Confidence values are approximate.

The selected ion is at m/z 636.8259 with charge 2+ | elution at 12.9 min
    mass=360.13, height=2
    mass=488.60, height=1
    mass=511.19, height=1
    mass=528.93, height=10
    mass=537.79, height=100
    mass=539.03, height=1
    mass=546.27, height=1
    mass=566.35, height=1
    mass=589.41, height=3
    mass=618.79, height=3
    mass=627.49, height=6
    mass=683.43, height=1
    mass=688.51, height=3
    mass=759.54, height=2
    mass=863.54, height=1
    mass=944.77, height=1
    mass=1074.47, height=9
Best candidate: VVPNTTDAAQEK [highly likely, 85%]
Molecular formula: C53H89N15O21
Theoretical neutral mass: 1271.6357 Da
Precursor mass error: +1.2 ppm
Intensity explained: 81%
Bonds covered: 2 of 11
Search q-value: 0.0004
Termini: one end was not made by the enzyme
Order taken from the database: P3-D7, A8-K12
Assignments: 537.79 is y10²⁺, 528.93 is y10-H2O²⁺, 1074.47 is y10, 546.27 is y5

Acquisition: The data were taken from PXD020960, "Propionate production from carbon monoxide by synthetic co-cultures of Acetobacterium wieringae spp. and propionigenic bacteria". Species in the dataset: Acetobacterium wieringae and Anaerotignum neopropionicum DSM 3847. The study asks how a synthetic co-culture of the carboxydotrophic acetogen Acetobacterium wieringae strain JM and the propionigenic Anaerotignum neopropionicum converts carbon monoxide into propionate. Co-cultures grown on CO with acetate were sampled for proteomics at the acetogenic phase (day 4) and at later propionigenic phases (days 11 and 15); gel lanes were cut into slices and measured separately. Sample conditions: strain: Acetobacterium wieringae strain JM + Anaerotignum neopropionicum DSM 3847; material: cell pellet; treatment: carbon monoxide with 20 mM acetate; medium: basal medium with 1 mM formate, 0.1 g/L yeast extract, 20 mM acetate, CO/N2/CO2 (50:30:20) headspace; time: day 15; extract: SDS lysate, in-gel trypsin digest; fraction: gel slice 3. Proteins were digested with trypsin. The spectra come from LTQ Orbitrap, and fragmentation was by CID. Expect fragment mass errors of up to 0.5 m/z.